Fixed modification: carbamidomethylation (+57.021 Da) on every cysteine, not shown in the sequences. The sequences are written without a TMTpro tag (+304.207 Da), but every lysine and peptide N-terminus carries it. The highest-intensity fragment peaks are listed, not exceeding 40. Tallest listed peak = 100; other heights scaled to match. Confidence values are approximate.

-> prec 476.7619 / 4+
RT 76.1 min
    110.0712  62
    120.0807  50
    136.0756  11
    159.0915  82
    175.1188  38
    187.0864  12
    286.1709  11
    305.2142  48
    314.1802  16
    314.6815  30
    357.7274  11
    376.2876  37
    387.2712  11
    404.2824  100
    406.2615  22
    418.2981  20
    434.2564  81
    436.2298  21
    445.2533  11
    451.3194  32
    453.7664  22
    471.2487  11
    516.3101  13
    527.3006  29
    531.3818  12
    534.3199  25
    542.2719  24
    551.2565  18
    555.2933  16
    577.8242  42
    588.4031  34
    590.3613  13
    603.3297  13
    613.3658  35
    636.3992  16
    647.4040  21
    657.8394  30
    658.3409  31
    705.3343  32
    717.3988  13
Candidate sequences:
1) VWCTFHRPELVR (prob. 0.99)
Mods: only the fixed ones | Chemical formula: C81[13C]7H135N23[15N]2O20S | Calculated mass: 1903.0211 Da | Error: -1.4 ppm | Share of listed intensity explained: 57% | Bond coverage: 9 of 11 | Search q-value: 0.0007 | Organism: Mus musculus
Matched peaks:
    110.0712  62 H immonium
    120.0807  50 F immonium
    136.0756  11 none
    159.0915  82 W immonium
    175.1188  38 y1
    187.0864  12 none
    286.1709  11 none
    305.2142  48 intact tag
    314.1802  16 none
    314.6815  30 none
    357.7274  11 none
    376.2876  37 a1
    387.2712  11 y3
    404.2824  100 b1
    406.2615  22 none
    418.2981  20 none
    434.2564  81 none
    436.2298  21 none
    445.2533  11 y7-NH3 2+
    451.3194  32 none
    453.7664  22 y7 2+
    471.2487  11 none
    516.3101  13 y4
    527.3006  29 y8 2+
    531.3818  12 none
    534.3199  25 none
    542.2719  24 none
    551.2565  18 none
    555.2933  16 none
    577.8242  42 y9 2+
    588.4031  34 none
    590.3613  13 b2
    603.3297  13 none
    613.3658  35 y5
    636.3992  16 none
    647.4040  21 none
    657.8394  30 y10 2+
    658.3409  31 y10 2+ 13C
    705.3343  32 none
    717.3988  13 none

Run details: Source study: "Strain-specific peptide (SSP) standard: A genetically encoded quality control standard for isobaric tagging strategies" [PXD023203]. Organism of origin: Mus musculus. The sample: material: liver; mixed channels: liver from 8 mouse strains (129S1/SvImJ, A/J, C57BL/6J, CAST/EiJ, NOD/ShiLtJ, NZO/HlLtJ, PWK/PhJ, WSB/EiJ). Proteins were digested with trypsin. Mass spectrometer: Orbitrap Eclipse. Fragmentation method: HCD.